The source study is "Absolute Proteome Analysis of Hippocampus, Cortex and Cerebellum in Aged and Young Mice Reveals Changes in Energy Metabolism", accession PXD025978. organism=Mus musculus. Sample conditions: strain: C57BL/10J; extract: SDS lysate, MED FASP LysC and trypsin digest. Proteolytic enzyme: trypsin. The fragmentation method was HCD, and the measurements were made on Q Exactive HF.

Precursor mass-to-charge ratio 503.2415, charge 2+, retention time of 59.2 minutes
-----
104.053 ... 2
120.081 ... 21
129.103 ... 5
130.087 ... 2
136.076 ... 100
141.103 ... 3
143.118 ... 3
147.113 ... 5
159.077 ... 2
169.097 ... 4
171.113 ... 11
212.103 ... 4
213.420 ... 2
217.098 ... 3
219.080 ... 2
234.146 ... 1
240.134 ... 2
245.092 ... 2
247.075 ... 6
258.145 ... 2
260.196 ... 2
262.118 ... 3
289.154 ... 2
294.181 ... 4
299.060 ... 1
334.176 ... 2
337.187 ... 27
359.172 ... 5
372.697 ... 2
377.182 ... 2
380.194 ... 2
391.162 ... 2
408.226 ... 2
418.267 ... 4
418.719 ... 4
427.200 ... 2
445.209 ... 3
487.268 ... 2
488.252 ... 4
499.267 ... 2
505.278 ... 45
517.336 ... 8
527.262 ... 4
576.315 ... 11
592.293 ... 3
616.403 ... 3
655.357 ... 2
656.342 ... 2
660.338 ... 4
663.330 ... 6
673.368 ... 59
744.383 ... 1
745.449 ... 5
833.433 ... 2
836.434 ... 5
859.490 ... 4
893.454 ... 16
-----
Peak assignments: y1 = 147.113, y6 = 660.338, b2 = 247.075, y1-H2O = 129.103, y1-NH3 = 130.087, a2 = 219.080, M immonium = 104.053
Call: MDVPMVEGK
Confidence: 0.90
Modified residues: none
Elemental formula: C42H72N10O14S2
Mass error: +1.3 ppm
Cleavages seen: 3 of 8
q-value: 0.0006
Probably mixed in: IGYPAPNFK (2+, m/z 503.77): b2 = 171.113, y2 = 294.181, b3 = 334.176, y3 = 408.226, y4 = 505.278, y5 = 576.315, y6 = 673.368, y7 = 836.434, y8 = 893.454